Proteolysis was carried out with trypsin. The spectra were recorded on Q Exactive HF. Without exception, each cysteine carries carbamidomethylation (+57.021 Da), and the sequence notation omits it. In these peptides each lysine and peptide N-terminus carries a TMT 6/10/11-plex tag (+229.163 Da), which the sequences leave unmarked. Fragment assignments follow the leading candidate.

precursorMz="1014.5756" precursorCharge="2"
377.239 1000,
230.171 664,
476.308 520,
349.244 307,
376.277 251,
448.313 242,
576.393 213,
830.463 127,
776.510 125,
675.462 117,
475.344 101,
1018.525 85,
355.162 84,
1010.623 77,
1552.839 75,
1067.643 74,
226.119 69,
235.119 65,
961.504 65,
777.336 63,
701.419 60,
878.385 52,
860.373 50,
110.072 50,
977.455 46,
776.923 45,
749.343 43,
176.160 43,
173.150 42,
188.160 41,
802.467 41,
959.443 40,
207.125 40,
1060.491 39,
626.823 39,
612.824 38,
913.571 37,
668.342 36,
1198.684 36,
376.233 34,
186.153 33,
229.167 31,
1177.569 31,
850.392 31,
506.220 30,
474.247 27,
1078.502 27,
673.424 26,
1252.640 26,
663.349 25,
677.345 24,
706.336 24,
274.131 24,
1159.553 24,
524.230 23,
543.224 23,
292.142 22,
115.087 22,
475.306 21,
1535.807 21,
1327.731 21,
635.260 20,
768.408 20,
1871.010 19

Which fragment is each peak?
immonium H = 110.072, internal PH-CO = 207.125, internal PQ = 226.119, whole tag = 230.171, internal PH = 235.119, internal GPH = 292.142, a1 = 349.244, internal PQE = 355.162, y1 = 376.277, b1 = 377.239, a2 = 448.313, y2 = 475.344, b2 = 476.308, internal PQEMG = 543.224, y3 = 576.393, b9(2+) = 626.823, b10-H2O(2+) = 668.342, a4 = 673.424, y4 = 675.462, b10(2+) = 677.345, b4 = 701.419, y5 = 776.510, y12(2+) = 776.923, a5 = 802.467, b5 = 830.463, y6 = 913.571, b6 = 961.504, y7 = 1010.623, b7 = 1018.525, y8 = 1067.643, y9 = 1198.684, b9 = 1252.640, y10 = 1327.731, y12 = 1552.839

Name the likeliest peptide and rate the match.
FVPQEMGPHTVTVK
Conf.: high
Also possible: none close

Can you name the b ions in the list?
b1, b2, b4, b5, b6, b7, b9 and b10.